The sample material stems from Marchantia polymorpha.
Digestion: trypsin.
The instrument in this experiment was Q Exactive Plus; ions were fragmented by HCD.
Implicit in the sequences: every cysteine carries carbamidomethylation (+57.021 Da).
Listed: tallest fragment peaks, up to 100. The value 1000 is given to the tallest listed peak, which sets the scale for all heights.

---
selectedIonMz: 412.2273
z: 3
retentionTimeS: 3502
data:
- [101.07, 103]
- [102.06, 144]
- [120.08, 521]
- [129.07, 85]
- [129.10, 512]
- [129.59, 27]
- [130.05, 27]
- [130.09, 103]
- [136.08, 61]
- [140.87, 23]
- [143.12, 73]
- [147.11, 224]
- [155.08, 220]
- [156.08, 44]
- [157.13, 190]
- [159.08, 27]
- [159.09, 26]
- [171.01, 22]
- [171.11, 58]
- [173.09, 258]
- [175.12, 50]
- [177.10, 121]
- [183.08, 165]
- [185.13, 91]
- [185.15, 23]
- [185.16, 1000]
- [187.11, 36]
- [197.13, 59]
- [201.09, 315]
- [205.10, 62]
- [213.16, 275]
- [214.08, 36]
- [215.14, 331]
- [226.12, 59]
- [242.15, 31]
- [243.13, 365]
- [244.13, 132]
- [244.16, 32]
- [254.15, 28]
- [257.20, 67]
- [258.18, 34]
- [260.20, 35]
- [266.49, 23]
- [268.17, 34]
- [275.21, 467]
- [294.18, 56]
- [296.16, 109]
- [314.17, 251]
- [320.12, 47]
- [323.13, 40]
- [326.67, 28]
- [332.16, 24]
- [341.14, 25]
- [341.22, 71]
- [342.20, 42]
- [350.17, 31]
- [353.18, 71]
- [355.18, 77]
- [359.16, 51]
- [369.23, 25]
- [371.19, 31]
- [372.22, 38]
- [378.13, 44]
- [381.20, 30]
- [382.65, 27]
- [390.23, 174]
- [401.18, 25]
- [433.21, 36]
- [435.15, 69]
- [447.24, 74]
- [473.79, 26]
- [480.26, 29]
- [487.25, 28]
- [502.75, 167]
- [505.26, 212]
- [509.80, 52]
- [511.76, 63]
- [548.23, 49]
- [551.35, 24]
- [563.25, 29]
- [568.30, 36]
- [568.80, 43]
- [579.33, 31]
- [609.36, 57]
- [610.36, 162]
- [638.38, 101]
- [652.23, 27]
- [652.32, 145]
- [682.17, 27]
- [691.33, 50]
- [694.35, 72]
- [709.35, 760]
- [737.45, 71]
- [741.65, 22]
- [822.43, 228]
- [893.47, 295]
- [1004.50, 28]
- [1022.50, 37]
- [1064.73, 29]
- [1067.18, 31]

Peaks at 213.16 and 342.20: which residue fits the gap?
The peaks are 129.04 apart, matching glutamate (E) with residue mass 129.04.

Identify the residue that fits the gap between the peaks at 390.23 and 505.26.
The gap is 115.03, which matches aspartate (D), residue mass 115.03.

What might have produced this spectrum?
VLEALGFDDKK
Assignment confidence: 99%

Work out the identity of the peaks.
{"185.16": "a2", "709.35": "y6", "120.08": "immonium F", "129.10": "y1-H2O", "275.21": "y2", "243.13": "int. LE", "215.14": "int. LE-CO", "201.09": "int. EA", "893.47": "y8", "213.16": "b2", "173.09": "int. EA-CO", "314.17": "int. LEA", "822.43": "y7", "147.11": "y1", "505.26": "y4", "157.13": "int. AL-CO", "390.23": "y3", "502.75": "y9-H2O 2+", "183.08": "int. EA-H2O", "652.32": "y5", "102.06": "immonium E", "244.13": "y4-H2O 2+", "177.10": "int. GF-CO", "296.16": "int. LEA-H2O", "130.09": "y1-NH3", "185.13": "int. AL", "355.18": "y6 2+", "447.24": "y8 2+", "143.12": "int. LG-CO", "435.15": "int. GFDD", "257.20": "y2-H2O", "511.76": "y9 2+", "205.10": "int. GF", "171.11": "int. LG", "359.16": "int. DDK", "691.33": "y6-H2O", "320.12": "int. GFD", "378.13": "int. FDD", "568.80": "y10 2+ iso1", "342.20": "b3", "372.22": "y3-H2O", "1022.50": "y9", "433.21": "int. LGFD", "568.30": "y10 2+", "187.11": "y3-NH3 2+", "258.18": "y2-NH3", "371.19": "int. EALG", "242.15": "int. ALG", "487.25": "y4-H2O", "1004.50": "y9-H2O", "326.67": "y5 2+", "129.59": "y2-NH3 2+"}

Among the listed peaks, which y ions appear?
y1, y2, y3, y4, y5, y6, y7, y8, y9 and y10.

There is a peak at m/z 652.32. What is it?
At m/z 652.32 the ion is y5, which denotes the last 5 residues (FDDKK), charge 1+.

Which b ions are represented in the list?
b2 and b3.

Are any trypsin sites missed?
Yes; the enzyme missed 1, after K10.